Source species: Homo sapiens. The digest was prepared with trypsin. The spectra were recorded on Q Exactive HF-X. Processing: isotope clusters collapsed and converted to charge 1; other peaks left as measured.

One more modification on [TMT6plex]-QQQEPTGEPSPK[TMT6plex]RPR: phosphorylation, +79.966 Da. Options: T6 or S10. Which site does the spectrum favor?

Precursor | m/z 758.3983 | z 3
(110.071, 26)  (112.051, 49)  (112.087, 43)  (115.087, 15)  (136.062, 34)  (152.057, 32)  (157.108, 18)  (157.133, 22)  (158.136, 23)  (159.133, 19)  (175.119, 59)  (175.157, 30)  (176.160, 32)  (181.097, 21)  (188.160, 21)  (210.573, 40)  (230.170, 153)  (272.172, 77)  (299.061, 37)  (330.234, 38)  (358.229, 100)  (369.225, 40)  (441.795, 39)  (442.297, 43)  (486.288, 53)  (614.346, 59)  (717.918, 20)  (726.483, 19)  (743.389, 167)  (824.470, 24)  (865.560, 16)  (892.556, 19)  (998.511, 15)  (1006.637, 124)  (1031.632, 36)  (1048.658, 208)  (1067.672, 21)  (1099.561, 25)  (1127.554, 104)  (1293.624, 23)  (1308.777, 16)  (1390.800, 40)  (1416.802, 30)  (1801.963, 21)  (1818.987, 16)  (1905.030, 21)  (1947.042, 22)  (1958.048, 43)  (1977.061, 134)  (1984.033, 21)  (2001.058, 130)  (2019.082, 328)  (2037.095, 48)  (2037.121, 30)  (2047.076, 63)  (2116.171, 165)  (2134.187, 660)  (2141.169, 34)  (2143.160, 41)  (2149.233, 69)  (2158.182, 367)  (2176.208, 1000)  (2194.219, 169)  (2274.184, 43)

Localization to S10 is in line with b7 at 998.511 and b8 at 1127.554; localization to T6 is not. S10 carries the modification: [TMT6plex]-QQQEPTGEPS[Phospho]PK[TMT6plex]RPR.

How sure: secure, 99%
Annotated peaks:
- 112.087: imm(R-17)
- 157.108: y1-18
- 175.119: y1
- 230.170: intact tag
- 272.172: y2
- 330.234: a1
- 358.229: b1
- 441.795: y5(2+)
- 442.297: y5(2+) 13C
- 486.288: b2
- 614.346: b3
- 743.389: b4
- 865.560: y5-17
- 998.511: b7
- 1048.658: y7-98
- 1099.561: a8
- 1127.554: b8
- 1293.624: b10-98